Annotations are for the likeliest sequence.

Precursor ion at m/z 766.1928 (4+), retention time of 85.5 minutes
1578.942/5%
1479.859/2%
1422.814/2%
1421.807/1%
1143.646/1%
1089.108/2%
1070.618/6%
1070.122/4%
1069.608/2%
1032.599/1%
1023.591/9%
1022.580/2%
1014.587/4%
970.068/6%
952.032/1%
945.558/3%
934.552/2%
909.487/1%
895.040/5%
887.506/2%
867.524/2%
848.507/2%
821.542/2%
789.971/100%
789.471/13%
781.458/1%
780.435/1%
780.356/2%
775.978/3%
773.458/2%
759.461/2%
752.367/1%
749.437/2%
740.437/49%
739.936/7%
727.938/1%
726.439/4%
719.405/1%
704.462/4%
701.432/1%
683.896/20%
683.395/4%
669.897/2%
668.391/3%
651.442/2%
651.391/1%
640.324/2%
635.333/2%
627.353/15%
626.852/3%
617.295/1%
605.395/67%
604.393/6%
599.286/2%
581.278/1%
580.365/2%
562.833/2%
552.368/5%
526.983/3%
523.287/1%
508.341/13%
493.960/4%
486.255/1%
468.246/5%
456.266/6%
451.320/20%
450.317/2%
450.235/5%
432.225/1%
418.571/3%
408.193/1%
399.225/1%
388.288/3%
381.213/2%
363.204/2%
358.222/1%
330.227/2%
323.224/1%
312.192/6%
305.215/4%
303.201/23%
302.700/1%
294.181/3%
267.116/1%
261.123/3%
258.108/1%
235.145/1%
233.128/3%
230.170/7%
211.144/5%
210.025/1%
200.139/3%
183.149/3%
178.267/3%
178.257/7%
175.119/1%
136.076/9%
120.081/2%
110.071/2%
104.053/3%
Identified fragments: 451.32 = y1 +K[TMTpro]; 508.34 = y2 +G; 605.40 = y3 +P; 303.20 = y3^2; 704.46 = y4 +V; 867.52 = y5 +Y; 635.33 = b3 +[TMTpro]-SNE; 562.83 = b5^2 +GK[TMTpro]; 627.35 = b6^2 +E; 683.90 = b7^2 +L; 1479.86 = b8 +L; 740.44 = b8^2; 1578.94 = b9 +V; 789.97 = b9^2; 895.04 = b11^2 +PL; 945.56 = b12^2 +T; 1032.60 = b14^2 +SS; 781.46 = b9-NH3^2; 1023.59 = b14-H2O^2; 1089.11 = b15-H2O^2; 183.15 = int. PL-CO; 211.14 = int. PL; 294.18 = int. PLT-H2O; 312.19 = int. PLT; 399.23 = int. PLTS; 486.26 = int. PLTSS; 617.30 = int. PLTSSM; 104.05 = immonium M; 136.08 = immonium Y; 305.22 = intact tag
Call: [TMTpro]-SNEGK[TMTpro]ELLVPLTSSMYVPGK[TMTpro]
Confidence: 0.99
Next best: none
PTMs: a TMTpro tag on the N-terminus, a TMTpro tag on K5 and a TMTpro tag on K20
Precursor error: +2.3 ppm
Intensity explained: 66%
Bond coverage: 14 of 19
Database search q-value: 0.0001
From protein: Prefoldin subunit 5 (Pfdn5, Q9WU28)
Organism: Mus musculus
Precursor neutral mass: 3060.742 Da
Stretches of unproven order: S1-E3, G4-K5, P10-L11

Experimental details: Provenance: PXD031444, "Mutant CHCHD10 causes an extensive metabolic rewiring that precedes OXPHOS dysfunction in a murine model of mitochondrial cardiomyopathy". The material is from Mus musculus. The sample: material: heart. The protein sample was treated with trypsin for digestion. Mass spectrometer: Orbitrap Fusion Lumos. Fragmentation method: HCD.